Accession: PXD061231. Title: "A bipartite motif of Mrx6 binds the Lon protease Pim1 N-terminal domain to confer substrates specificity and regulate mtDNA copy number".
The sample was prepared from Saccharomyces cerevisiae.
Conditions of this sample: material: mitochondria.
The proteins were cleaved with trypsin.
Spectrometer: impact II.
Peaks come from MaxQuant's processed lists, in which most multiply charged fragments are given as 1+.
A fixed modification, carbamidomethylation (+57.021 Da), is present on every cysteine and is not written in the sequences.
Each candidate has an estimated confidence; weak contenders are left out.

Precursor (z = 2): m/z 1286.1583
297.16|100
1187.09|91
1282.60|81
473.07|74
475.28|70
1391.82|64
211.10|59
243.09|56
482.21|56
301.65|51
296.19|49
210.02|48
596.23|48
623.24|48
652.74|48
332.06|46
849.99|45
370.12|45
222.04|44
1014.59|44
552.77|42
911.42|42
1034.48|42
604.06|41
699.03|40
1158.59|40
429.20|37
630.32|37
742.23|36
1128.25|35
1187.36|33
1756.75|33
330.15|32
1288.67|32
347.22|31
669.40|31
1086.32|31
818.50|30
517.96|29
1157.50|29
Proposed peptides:
1) SIGPPDGGDGGAGGSVYIQAVAGLGSLAK | 0.60
2) other | 0.40
Observed mass: 2570.302 Da
Labelled peaks:
475.28 y5
1014.59 y11